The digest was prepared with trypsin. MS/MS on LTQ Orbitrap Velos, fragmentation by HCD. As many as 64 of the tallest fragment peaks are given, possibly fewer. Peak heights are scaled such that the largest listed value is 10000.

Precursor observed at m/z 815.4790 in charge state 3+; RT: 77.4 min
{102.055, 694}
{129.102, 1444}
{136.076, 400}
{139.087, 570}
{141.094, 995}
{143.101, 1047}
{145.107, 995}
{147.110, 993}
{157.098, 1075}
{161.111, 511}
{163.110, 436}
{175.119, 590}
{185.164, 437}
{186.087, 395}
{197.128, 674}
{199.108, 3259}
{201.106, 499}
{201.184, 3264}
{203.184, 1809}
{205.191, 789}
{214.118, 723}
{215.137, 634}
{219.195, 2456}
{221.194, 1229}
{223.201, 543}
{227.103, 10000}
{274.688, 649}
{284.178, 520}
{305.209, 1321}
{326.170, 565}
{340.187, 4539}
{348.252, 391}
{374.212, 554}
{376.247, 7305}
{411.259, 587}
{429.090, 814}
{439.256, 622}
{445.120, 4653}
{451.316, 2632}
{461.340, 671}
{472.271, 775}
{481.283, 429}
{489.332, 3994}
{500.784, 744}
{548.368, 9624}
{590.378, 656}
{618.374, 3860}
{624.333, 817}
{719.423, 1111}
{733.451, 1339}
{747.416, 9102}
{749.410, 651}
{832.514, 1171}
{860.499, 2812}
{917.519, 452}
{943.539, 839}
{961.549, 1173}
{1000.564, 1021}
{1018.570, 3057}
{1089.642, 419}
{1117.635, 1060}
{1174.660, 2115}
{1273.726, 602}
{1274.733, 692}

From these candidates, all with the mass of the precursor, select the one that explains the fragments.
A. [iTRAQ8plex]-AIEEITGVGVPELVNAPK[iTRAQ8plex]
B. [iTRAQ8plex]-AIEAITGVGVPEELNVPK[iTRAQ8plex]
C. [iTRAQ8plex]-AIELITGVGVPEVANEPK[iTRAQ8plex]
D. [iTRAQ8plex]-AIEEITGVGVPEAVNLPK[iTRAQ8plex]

Best fit: A
Per candidate, the matched b and y ions number 15 for A, 6 for B, 8 for C and 13 for D.

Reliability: high, 99%
What each peak is: imm E (102.055), int(GV-CO) (129.102), int(GV) (157.098), int(NA) (186.087), int(VP) (197.128), int(PE-CO) (199.108), int(VN) (214.118), int(IT) (215.137), int(PE) (227.103), y2^2+ (274.688), intact tag (305.209), int(VPE) (326.170), int(PEL) (340.187), a1 (348.252), b1 (376.247), int(VPEL) (439.256), y1 (451.316), a2 (461.340), b2 (489.332), y2 (548.368), a3 (590.378), b3 (618.374), int(PELVNA) (624.333), a4 (719.423), y4 (733.451), b4 (747.416), y5 (832.514), b5 (860.499), b6-H2O (943.539), b6 (961.549), b7-H2O (1000.564), b7 (1018.570), a8 (1089.642), b8 (1117.635), b9 (1174.660), b10 (1273.726), b10 13C (1274.733)